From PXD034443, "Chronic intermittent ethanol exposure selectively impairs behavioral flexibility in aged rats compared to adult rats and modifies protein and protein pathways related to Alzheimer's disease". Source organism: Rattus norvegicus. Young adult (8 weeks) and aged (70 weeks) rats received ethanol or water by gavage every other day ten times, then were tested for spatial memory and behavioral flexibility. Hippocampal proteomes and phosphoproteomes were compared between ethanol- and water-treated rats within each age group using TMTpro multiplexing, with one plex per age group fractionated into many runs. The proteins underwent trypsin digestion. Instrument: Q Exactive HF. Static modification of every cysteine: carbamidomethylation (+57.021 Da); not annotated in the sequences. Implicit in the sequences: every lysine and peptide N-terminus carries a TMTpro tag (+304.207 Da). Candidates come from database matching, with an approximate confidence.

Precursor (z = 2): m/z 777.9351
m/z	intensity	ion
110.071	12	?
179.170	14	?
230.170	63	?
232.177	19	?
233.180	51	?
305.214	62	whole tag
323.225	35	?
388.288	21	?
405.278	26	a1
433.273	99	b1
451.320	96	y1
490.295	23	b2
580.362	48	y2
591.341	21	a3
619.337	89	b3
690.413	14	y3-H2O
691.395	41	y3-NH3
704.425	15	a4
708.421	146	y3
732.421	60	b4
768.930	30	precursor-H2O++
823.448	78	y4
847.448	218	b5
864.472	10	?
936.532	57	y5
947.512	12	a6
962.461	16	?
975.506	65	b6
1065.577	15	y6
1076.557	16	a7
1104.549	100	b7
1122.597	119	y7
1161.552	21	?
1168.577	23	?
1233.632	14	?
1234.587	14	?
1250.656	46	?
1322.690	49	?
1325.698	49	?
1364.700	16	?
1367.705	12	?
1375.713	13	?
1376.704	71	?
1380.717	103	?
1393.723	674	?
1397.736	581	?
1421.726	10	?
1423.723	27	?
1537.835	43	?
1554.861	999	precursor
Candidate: QGELDQEK (firm, 99%)
Mods: only the fixed ones
Error: +0.7 ppm
Share of listed intensity explained: 55%
Bond coverage: 7 of 7
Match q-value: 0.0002
Measured neutral mass: 1553.856 Da
Stretches of unproven order: none